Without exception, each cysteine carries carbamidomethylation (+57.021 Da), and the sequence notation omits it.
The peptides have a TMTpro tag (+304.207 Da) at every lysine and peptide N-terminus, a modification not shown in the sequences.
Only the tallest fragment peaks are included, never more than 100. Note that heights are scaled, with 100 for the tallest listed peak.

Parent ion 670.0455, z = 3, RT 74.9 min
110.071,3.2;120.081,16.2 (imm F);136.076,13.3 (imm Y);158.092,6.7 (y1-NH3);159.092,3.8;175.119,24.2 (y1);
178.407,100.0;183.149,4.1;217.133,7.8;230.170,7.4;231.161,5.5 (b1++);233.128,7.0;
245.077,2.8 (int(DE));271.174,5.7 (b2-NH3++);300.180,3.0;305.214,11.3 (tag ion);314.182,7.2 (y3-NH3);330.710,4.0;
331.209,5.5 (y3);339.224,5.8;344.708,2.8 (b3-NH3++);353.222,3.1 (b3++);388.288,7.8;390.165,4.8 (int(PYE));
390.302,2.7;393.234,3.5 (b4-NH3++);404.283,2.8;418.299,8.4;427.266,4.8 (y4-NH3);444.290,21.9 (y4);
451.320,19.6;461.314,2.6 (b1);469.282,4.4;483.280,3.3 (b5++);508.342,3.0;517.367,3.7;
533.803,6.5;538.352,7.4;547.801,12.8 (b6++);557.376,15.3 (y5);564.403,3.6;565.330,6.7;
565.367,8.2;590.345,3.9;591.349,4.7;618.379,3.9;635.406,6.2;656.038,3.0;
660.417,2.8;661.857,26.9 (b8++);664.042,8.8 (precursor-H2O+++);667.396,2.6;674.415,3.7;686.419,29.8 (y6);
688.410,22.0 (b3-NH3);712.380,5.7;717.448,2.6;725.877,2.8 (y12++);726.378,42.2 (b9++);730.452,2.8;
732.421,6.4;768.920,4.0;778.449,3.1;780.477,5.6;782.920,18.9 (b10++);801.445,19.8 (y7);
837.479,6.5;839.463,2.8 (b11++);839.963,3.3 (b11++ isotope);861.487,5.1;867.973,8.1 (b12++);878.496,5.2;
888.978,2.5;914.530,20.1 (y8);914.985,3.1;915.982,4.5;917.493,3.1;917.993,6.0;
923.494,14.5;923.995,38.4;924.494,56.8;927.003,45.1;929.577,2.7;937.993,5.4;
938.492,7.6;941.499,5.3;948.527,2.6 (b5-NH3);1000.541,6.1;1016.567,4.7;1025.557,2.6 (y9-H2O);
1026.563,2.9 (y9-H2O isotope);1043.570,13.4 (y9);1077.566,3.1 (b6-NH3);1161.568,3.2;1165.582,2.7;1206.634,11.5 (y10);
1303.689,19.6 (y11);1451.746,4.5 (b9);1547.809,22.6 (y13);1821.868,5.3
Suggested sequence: RPFPYEIDEILGVR 99%
Formula: C87[13C]7H147N21[15N]2O25 | Calculated monoisotopic mass: 2007.1114 Da | Share of listed intensity explained: 47% | Cleavages seen: 13 of 13 | Protein: Armadillo repeat-containing X-linked protein 2 (ARMCX2, Q7L311) | Position in protein: 373-386

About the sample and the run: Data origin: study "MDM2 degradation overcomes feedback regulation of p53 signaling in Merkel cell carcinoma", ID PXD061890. The sample is from Homo sapiens. Digestion protease: trypsin. Acquisition details: instrument Orbitrap Fusion Lumos, fragmentation HCD.